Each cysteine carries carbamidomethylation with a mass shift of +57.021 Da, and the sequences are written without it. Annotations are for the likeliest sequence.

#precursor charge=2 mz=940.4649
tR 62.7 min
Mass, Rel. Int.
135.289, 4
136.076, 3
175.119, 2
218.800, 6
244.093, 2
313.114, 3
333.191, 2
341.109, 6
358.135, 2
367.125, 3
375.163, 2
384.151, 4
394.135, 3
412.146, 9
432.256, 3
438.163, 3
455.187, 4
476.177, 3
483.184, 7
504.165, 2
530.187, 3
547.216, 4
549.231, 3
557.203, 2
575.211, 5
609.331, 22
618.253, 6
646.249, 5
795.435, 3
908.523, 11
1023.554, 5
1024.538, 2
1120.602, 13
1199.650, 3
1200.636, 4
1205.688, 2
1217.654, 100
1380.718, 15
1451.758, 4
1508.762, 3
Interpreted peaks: y1 (175.119) | y3 (333.191) | y4 (432.256) | y7 (795.435) | y8 (908.523) | y9 (1023.554) | y10 (1120.602) | y11 (1217.654) | y11²⁺ (609.331) | y12 (1380.718) | y13 (1451.758) | y14 (1508.762) | y11-H2O (1199.650) | y11-NH3 (1200.636) | b5-NH3 (412.146) | b6-NH3 (483.184) | b7-NH3 (646.249) | internal N[Deamidated]GA (244.093) | internal ANN[Deamidated]G (358.135) | immonium Y (136.076)
Possible sequences:
1. AANN[Deamidated]GAYPPDLSYIVSAR (0.50)
2. AAN[Deamidated]NGAYPPDLSYIVSAR (0.40)
From protein: Cytochrome c1, heme protein, mitochondrial (Cyt-c1, Q9VRL0) | Location: 168-185 | Measured neutral mass: 1878.915 Da

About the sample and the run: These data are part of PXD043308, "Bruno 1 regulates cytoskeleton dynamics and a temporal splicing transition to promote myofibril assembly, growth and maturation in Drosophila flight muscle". Source species: Drosophila melanogaster. The sample was digested using trypsin. Spectra from Q Exactive HF, fragmentation method HCD.